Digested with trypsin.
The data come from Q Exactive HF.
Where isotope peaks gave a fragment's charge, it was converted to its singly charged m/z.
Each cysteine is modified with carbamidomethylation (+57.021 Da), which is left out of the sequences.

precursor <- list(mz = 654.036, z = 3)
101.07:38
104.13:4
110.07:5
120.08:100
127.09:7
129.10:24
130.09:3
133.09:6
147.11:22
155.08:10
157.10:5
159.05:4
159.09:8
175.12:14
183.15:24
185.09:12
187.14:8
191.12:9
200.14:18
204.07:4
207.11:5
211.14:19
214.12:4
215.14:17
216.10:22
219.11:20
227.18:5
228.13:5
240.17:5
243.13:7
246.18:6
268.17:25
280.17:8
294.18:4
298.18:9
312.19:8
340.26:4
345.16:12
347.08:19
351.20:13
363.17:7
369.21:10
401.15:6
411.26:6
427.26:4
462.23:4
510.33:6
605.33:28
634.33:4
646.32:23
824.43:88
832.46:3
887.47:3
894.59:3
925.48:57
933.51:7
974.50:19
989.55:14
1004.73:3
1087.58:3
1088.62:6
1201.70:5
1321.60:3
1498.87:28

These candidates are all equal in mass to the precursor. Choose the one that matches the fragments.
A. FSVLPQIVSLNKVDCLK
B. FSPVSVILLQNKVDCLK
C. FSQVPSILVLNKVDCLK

C.

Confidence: 99%
Peak identities: 101.07 = imm. Q, 120.08 = imm. F, 129.10 = y1-H2O, 130.09 = y1-NH3, 147.11 = y1, 207.11 = a2, 280.17 = int(PSI-H2O), 298.18 = int(PSI), 345.16 = b3-H2O, 363.17 = b3, 411.26 = int(PSIL), 462.23 = b4, 510.33 = int(PSILV), 634.33 = y5, 646.32 = b6, 989.55 = y8, 1088.62 = y9, 1201.70 = y10, 1498.87 = y13